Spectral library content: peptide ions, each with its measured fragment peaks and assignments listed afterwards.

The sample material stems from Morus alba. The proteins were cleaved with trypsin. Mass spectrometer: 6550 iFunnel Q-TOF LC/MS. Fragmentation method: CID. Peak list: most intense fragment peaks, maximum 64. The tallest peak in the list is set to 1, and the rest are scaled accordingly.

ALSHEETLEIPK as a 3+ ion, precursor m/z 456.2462
[70.065] 0.233 imm. P
[72.083] 0.092
[74.058] 0.087
[86.096] 1.000 imm. L/I
[102.056] 0.082 imm. E
[120.082] 0.070
[129.102] 0.130 y1-H2O
[130.088] 0.063 y1-NH3
[147.115] 0.104 y1
[157.133] 0.891 a2
[185.127] 0.236 b2
[186.138] 0.061
[201.119] 0.084
[211.105] 0.118
[211.146] 0.217 internal IP
[213.154] 0.065
[225.099] 0.128 internal SH
[244.166] 0.214 y2
[262.023] 0.077
[294.142] 0.071
[326.657] 0.073
[327.166] 0.080
[339.244] 0.073
[341.214] 0.131
[342.182] 0.091
[343.178] 0.260
[348.163] 0.120
[370.682] 0.146
[378.756] 0.094
[379.401] 0.082
[382.698] 0.075
[400.217] 0.136
[400.255] 0.215
[409.835] 0.066
[410.724] 0.068
[411.159] 0.078
[413.913] 0.099
[427.219] 0.084
[432.895] 0.073
[437.244] 0.085
[447.726] 0.082
[448.283] 0.096
[450.236] 0.083 precursor-H2O^3+
[450.911] 0.114
[451.208] 0.070
[480.237] 0.071
[483.180] 0.077 internal SHEE
[486.287] 0.200 y4
[505.737] 0.080 b9^2+
[557.322] 0.120
[562.295] 0.066 b10^2+
[588.254] 0.081
[591.809] 0.439 y10^2+
[599.382] 0.112 y5
[600.225] 0.061
[630.826] 0.086
[648.343] 0.092 y11^2+
[648.844] 0.123 y11^2+ isotope
[668.315] 0.062
[684.396] 0.109
[768.350] 0.094 b7
[881.442] 0.119 b8
[958.504] 0.098 y8
[1011.489] 0.060
Posterior probability: 99%